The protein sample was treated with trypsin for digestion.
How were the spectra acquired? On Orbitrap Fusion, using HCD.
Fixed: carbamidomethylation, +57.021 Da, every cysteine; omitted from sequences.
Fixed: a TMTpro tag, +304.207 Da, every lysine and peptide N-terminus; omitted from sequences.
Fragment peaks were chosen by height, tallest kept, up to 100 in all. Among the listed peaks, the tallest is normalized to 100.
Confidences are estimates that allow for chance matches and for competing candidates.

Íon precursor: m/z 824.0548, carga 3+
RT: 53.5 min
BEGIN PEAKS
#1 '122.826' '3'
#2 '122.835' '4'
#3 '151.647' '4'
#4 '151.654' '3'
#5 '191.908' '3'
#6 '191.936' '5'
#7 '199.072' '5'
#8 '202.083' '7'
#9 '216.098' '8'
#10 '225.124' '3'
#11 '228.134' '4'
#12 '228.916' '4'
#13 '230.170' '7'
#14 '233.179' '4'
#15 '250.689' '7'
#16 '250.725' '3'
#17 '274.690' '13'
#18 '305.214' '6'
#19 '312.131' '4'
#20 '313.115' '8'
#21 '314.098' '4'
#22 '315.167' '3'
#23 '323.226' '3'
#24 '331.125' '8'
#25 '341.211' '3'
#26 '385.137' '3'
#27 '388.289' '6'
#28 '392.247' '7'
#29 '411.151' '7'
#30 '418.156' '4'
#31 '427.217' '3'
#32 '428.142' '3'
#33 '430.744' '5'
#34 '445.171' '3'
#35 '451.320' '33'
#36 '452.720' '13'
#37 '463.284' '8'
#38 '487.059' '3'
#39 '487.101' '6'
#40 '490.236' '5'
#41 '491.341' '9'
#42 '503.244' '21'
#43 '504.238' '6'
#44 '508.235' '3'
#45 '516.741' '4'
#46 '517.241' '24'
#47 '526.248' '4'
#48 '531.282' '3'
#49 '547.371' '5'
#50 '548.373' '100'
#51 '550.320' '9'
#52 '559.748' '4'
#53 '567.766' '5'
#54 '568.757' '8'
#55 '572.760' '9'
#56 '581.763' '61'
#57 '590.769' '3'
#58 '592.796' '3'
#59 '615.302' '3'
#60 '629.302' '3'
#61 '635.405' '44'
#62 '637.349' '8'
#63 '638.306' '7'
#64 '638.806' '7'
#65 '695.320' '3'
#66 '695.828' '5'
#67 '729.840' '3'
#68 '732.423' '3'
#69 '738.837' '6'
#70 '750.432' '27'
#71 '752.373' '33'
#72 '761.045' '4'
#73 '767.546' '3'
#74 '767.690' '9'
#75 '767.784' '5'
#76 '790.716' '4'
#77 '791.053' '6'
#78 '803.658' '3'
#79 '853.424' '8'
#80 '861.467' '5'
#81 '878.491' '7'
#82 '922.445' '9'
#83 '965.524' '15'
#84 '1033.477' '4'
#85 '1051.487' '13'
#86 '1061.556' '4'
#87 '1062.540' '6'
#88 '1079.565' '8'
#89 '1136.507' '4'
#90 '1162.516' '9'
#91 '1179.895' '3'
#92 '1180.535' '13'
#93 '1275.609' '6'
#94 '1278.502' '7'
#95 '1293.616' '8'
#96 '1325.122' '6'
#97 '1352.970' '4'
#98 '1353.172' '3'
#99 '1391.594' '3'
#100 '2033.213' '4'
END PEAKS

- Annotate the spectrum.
  m/z 202.08: NS internal
m/z 216.10: SQ internal
m/z 228.13: LN internal
m/z 274.69: y2++
m/z 305.21: tag ion
m/z 313.12: SQD-H2O internal
m/z 315.17: LNS internal
m/z 331.13: SQD internal
m/z 392.25: b1
m/z 418.16: SQDS internal
m/z 430.74: y5-H2O++
m/z 445.17: NSQD internal
m/z 451.32: y1
m/z 463.28: b2
m/z 531.28: y7-H2O++
m/z 548.37: y2
m/z 550.32: b3
m/z 635.41: y3
m/z 637.35: b4
m/z 732.42: y4-H2O
m/z 750.43: y4
m/z 752.37: b5
m/z 853.42: b6
m/z 861.47: y5-NH3
m/z 878.49: y5
m/z 922.45: b7-H3PO4
m/z 965.52: y6
m/z 1051.49: b8-H3PO4
m/z 1061.56: y7-H2O
m/z 1062.54: y7-NH3
m/z 1079.57: y7
m/z 1180.54: b9-H3PO4
m/z 1278.50: b9
m/z 1293.62: b10-H3PO4
m/z 1391.59: b10

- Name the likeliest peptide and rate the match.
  {"SASSDTS[+79.9663]EELNSQDSPK": "99%"}

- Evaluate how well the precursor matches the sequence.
  theoretical_mz=824.0541; error=+0.8 ppm.

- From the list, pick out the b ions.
  b1, b2, b3, b4, b5, b6, b9 and b10.

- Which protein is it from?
  Na(+)/H(+) exchange regulatory cofactor NHE-RF1 (Nherf1, P70441), residues 283 to 299.